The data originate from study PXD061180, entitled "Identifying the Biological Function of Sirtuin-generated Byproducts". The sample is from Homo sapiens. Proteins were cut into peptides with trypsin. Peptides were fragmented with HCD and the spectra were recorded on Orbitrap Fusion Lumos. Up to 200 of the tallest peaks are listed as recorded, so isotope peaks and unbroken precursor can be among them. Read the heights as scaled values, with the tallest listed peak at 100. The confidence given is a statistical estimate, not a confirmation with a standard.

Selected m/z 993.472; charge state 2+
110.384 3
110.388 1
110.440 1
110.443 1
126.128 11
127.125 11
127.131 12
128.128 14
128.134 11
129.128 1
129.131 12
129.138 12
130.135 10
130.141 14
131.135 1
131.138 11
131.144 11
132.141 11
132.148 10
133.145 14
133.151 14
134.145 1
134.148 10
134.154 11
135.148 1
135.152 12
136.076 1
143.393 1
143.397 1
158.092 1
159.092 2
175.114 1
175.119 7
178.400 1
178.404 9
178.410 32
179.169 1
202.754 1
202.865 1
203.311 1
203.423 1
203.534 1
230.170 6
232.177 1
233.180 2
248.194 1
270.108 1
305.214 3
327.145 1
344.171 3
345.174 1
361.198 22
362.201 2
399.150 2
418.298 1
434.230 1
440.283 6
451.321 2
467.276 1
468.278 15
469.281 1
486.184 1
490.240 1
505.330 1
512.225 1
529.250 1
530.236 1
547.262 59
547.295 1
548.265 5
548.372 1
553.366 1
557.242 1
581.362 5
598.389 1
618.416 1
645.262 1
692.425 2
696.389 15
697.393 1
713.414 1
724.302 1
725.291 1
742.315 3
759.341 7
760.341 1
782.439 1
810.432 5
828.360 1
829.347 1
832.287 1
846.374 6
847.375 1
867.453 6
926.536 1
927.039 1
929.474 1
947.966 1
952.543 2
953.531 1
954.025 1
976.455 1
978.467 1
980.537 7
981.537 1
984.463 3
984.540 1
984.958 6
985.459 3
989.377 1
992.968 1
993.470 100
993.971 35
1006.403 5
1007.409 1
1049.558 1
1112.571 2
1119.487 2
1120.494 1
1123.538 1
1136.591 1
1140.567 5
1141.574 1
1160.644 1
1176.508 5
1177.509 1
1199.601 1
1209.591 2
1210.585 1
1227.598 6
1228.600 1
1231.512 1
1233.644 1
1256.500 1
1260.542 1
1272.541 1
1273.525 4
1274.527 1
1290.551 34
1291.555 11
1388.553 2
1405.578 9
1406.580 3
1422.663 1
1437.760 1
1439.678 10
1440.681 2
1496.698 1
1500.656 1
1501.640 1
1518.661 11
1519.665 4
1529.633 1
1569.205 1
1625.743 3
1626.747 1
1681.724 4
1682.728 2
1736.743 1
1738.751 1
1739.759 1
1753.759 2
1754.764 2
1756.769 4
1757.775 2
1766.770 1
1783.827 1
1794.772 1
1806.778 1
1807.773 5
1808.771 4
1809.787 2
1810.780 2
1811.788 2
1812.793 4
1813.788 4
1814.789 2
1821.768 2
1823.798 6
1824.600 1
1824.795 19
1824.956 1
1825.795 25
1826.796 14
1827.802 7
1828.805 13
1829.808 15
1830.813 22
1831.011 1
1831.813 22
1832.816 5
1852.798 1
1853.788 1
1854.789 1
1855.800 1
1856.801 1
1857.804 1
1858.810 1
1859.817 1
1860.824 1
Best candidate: (+304.21)-YLDNGLC(+57.02)SPDGEWR
Assignment confidence: firm
Mods: a TMTpro tag on the N-terminus and carbamidomethylation on C7
Chemical formula: C80[13C]7H129N21[15N]2O28S
Calculated mass: 1984.9274 Da
Matched intensity: 70%
Bonds covered: 12 of 13
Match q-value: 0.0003
Peak assignments: 175.119 y1, 361.198 y2, 490.240 y3, 547.262 y4, 759.341 y6, 846.374 y7, 1006.403 y8, 1119.487 y9, 1176.508 y10, 1290.551 y11, 1405.578 y12, 1518.661 y13, 468.278 b1, 581.362 b2, 696.389 b3, 810.432 b4, 867.453 b5, 980.537 b6, 1140.567 b7, 1227.598 b8, 1439.678 b10, 1496.698 b11, 1625.743 b12, 158.092 y1-NH3, 344.171 y2-NH3, 529.250 y4-H2O, 530.236 y4-NH3, 645.262 y5-NH3, 742.315 y6-NH3, 828.360 y7-H2O, 829.347 y7-NH3, 989.377 y8-NH3, 1272.541 y11-H2O, 1273.525 y11-NH3, 1388.553 y12-NH3, 1500.656 y13-H2O, 1501.640 y13-NH3, 1123.538 b7-NH3, 1209.591 b8-H2O, 1422.663 b10-NH3, 440.283 a1, 553.366 a2, 782.439 a4, 952.543 a6, 1112.571 a7, 1199.601 a8, 984.463 parent-H2O²⁺, 984.958 parent-NH3²⁺, 993.470 parent²⁺, 270.108 internal PDG, 399.150 internal PDGE, 136.076 immonium Y, 159.092 immonium W, 305.214 intact tag, 126.128 tag reporter, 127.125 tag reporter, 127.131 tag reporter, 128.128 tag reporter, 128.134 tag reporter, 129.128 tag reporter, 129.131 tag reporter, 129.138 tag reporter, 130.135 tag reporter, 130.141 tag reporter, 131.135 tag reporter, 131.138 tag reporter, 131.144 tag reporter, 132.141 tag reporter, 132.148 tag reporter, 133.145 tag reporter, 133.151 tag reporter, 134.145 tag reporter, 134.148 tag reporter, 134.154 tag reporter, 135.148 tag reporter, 135.152 tag reporter, 345.174 y2-NH3+i, 362.201 y2+i, 469.281 b1+i, 548.265 y4+i, 697.393 b3+i, 760.341 y6+i, 847.375 y7+i, 981.537 b6+i, 985.459 parent-NH3²⁺+i, 993.971 parent²⁺+i, 1007.409 y8+i, 1120.494 y9+i, 1141.574 b7+i, 1177.509 y10+i, 1210.585 b8-H2O+i, 1228.600 b8+i, 1274.527 y11-NH3+i, 1291.555 y11+i, 1406.580 y12+i, 1440.681 b10+i, 1519.665 y13+i, 1626.747 b12+i